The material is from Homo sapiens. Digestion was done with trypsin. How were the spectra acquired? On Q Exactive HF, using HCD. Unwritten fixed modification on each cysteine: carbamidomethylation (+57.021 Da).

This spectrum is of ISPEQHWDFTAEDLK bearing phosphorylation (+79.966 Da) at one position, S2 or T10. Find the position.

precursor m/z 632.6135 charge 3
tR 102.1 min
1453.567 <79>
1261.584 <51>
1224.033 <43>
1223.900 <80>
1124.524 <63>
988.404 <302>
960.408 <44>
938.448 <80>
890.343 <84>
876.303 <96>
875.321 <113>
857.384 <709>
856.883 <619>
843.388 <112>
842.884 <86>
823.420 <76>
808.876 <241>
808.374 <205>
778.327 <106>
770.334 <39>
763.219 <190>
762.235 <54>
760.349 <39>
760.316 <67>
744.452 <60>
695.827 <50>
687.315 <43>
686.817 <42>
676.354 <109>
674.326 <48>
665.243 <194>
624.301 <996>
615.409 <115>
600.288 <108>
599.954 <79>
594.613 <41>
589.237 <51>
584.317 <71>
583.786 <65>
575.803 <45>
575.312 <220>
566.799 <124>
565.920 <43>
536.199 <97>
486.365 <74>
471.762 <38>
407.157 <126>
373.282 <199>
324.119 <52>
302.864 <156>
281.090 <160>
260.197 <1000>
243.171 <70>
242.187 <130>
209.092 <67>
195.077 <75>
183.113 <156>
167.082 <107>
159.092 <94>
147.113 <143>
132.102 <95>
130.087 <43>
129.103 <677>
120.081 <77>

With the modification on S2 there is a fit to b2 at 281.090, y6 at 676.354 and y13^2+ at 808.374; with it on T10 there is not. S2 bears the modification, and the peptide is IS(ph)PEQHWDFTAEDLK.

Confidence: 0.99
Peak annotations: 260.197 y2, 129.103 y1-H2O, 808.876 y13^2+ M+1, 808.374 y13^2+, 281.090 b2, 183.113 b2-H3PO4, 147.113 y1, 242.187 y2-H2O, 843.388 y14-H3PO4^2+ M+1, 676.354 y6, 600.288 p-H3PO4^3+ M+1, 159.092 Imm-W, 842.884 y14-H3PO4^2+, 938.448 y8, 599.954 p-H3PO4^3+, 120.081 Imm-F, 823.420 y7, 243.171 y2-NH3, 1124.524 y9, 1261.584 y10, 674.326 b6-H3PO4, 130.087 y1-NH3, 687.315 y11-NH3^2+ M+1, 686.817 y11-NH3^2+